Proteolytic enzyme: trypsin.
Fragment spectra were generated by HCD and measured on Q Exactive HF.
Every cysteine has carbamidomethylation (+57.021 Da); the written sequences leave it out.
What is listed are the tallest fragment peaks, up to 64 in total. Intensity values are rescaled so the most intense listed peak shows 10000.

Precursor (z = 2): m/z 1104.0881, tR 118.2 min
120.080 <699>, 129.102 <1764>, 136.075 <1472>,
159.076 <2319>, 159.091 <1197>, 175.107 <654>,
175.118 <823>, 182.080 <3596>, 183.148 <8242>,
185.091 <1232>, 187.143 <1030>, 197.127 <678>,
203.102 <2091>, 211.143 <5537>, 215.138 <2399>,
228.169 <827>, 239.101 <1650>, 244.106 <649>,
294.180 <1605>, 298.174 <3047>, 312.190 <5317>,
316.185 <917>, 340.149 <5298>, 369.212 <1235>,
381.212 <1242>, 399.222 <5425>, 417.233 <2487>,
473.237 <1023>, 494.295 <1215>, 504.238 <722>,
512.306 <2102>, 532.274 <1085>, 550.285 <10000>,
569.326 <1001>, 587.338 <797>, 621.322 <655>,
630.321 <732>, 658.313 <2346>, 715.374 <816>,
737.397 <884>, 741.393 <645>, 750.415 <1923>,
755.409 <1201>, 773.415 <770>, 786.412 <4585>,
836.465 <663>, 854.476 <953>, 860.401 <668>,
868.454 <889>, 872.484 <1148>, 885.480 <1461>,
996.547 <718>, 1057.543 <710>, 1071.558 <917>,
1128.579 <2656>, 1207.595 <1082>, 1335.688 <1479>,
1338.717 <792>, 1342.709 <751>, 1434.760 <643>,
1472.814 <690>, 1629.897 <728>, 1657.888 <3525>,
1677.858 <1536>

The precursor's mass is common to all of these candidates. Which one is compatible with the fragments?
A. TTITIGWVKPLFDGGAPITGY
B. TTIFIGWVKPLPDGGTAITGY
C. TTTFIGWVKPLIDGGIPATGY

The answer is A, TTITIGWVKPLFDGGAPITGY.

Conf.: 0.99
Matched peaks:
immonium F 120.080
immonium Y 136.075
int(TG) 159.076
immonium W 159.091
a2 175.107
y1 182.080
int(PL-CO) 183.148
b2-H2O 185.091
int(TI-CO) 187.143
int(TI-H2O) 197.127
b2 203.102
int(PL) 211.143
int(TI) 215.138
int(VK) 228.169
y2 239.101
int(GW) 244.106
int(PIT-H2O) 294.180
b3-H2O 298.174
int(PIT) 312.190
b3 316.185
y3 340.149
int(PITG) 369.212
b4-H2O 399.222
b4 417.233
int(PLFD) 473.237
b5-H2O 512.306
y5-H2O 532.274
y5 550.285
b6-H2O 569.326
b6 587.338
y6 621.322
b7-H2O 755.409
b7 773.415
b8-H2O 854.476
b8 872.484
y12 1207.595
y13 1335.688
y14 1434.760
b13 1472.814
a16 1629.897
b16 1657.888
y16 1677.858